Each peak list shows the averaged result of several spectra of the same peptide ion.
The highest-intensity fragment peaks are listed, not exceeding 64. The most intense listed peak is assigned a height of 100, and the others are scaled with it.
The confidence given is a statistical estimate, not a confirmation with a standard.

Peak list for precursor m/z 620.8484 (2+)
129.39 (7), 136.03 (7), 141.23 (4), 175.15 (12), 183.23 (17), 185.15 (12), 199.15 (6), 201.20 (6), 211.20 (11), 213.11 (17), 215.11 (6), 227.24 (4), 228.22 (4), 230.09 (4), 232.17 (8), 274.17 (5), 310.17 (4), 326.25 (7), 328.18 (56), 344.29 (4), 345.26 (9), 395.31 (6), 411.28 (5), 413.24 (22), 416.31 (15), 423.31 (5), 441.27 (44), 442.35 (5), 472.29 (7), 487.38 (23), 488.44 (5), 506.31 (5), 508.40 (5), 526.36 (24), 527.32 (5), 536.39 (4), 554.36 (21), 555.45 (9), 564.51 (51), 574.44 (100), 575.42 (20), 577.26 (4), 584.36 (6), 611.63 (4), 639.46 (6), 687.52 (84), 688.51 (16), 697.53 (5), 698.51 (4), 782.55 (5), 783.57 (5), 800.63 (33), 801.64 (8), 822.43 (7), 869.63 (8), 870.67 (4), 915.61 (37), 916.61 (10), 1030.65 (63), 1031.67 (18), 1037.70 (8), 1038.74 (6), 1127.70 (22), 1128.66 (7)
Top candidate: LPDDLLSAALGR - very strong, 99%
Modifications: none
Elemental formula: C54H93N15O18
Cleavages seen: 11 of 11
Peak identities:
175.15 y_1
232.17 y_2
345.26 y_3
416.31 y_4
487.38 y_5
574.44 y_6
687.52 y_7
344.29 y_7 2+
800.63 y_8
915.61 y_9
1030.65 y_10
1127.70 y_11
564.51 y_11 2+
211.20 b_2
326.25 b_3
441.27 b_4
554.36 b_5
215.11 y_2-NH3
782.55 y_8-H2O
423.31 b_4-H2O
536.39 b_5-H2O
183.23 a_2
413.24 a_4
526.36 a_5
639.46 a_6
442.35 b_4 isotope
488.44 y_5 isotope
555.45 b_5 isotope
575.42 y_6 isotope
688.51 y_7 isotope
801.64 y_8 isotope
916.61 y_9 isotope
1031.67 y_10 isotope
1128.66 y_11 isotope

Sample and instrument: Sample source (organism): Zea mays. Fragmentation = HCD. MS2 resolution: low (0.5 m/z tolerance).